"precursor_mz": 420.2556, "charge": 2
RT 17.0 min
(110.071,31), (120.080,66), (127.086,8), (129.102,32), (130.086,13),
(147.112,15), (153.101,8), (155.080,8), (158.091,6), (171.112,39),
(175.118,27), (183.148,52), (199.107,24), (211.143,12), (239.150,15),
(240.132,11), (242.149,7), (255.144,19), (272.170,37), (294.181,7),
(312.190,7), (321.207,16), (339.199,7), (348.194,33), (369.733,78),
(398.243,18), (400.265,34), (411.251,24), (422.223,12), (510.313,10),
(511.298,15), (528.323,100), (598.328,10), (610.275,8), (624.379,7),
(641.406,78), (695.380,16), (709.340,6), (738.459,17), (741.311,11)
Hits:
- TPIQKPR - 99%
Formula: C37H66N12O10
Intensity explained: 66%
Cleavages seen: 6 of 6
Observed mass: 838.497 Da
Cleavage: one end was not made by the enzyme
Stretches of unproven order: none
Interpreted peaks:
y(1)	175.118
y(2)	272.170
y(3)	400.265
y(4)	528.323
y(5)	641.406
y(5)^2	321.207
y(6)	738.459
y(6)^2	369.733
b(2)	199.107
b(3)	312.190
y(1)-NH3	158.091
y(2)-NH3	255.144
y(4)-H2O	510.313
y(4)-NH3	511.298
y(5)-NH3	624.379
b(3)-H2O	294.181
a(2)	171.112
parent-H2O^2	411.251
internal-PI-CO	183.148
internal-PI	211.143
internal-IQ	242.149
internal-PIQ	339.199

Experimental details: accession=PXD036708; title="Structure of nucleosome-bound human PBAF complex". The sample comes from Homo sapiens. The enzyme used for digestion was trypsin. Acquisition details: instrument Q Exactive, fragmentation HCD.